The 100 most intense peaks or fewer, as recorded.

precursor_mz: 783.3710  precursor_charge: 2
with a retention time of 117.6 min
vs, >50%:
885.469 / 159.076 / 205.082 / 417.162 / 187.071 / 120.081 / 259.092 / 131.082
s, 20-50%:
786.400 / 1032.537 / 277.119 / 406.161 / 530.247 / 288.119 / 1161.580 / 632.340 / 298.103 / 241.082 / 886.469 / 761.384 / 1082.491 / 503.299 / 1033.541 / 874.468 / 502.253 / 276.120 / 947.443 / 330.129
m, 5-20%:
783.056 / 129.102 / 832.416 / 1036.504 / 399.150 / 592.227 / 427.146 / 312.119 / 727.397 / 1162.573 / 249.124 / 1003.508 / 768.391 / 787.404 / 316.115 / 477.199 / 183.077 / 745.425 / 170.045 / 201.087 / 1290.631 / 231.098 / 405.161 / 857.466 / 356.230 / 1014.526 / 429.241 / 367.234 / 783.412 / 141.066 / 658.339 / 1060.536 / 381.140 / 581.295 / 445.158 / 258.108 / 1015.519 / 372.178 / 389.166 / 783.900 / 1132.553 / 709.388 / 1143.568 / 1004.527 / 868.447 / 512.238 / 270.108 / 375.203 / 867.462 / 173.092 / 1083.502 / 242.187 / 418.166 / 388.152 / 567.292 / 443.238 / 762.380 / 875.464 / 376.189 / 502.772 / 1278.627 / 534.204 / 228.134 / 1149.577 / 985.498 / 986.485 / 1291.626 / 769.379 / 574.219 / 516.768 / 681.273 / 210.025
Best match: SAEEIKQVFEEADA (confident, 99%)
Formula: C67H104N16O27
Precursor error: +1.1 ppm
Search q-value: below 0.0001
Taxon: Staphylococcus aureus
Residues whose order the peaks leave open: S1-A2, D13-A14
Identified fragments:
120.081 → imm. F
131.082 → a2
141.066 → b2-H2O
159.076 → b2
173.092 → int. AE-CO
183.077 → int. AE-H2O
187.071 → y2-H2O
201.087 → int. AE
205.082 → y2
228.134 → int. QV
231.098 → int. EE-CO
241.082 → int. EE-H2O
242.187 → int. IK
249.124 → int. FE-CO
258.108 → y3-H2O
259.092 → int. EE
270.108 → b3-H2O
276.120 → y3
277.119 → int. FE
288.119 → b3
298.103 → int. EAD-H2O
312.119 → int. AEE-H2O
316.115 → int. EAD
330.129 → int. AEE
356.230 → int. KQV
372.178 → int. EEI
375.203 → int. QVF
376.189 → int. VFE
388.152 → int. FEE-H2O
389.166 → a4
399.150 → b4-H2O
405.161 → y4
406.161 → int. FEE
417.162 → b4
418.166 → b4+i
443.238 → b8^2
445.158 → int. EEAD
477.199 → int. FEEA
502.253 → a5
503.299 → int. KQVF
512.238 → b5-H2O
516.768 → b9^2
530.247 → b5
534.204 → y5
581.295 → b10^2
658.339 → b6
681.273 → y6
768.391 → b7-H2O
769.379 → b7-NH3
786.400 → b7
787.404 → b7+i
867.462 → b8-H2O
868.447 → b8-NH3
885.469 → b8
886.469 → b8+i
1014.526 → b9-H2O
1032.537 → b9
1033.541 → b9+i
1036.504 → y9
1132.553 → y10-NH3
1143.568 → b10-H2O
1149.577 → y10
1161.580 → b10
1162.573 → b10+i
1278.627 → y11
1290.631 → b11
1291.626 → b11+i

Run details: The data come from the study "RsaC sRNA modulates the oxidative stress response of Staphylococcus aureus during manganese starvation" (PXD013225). Sample organism: Staphylococcus aureus. Digest: trypsin.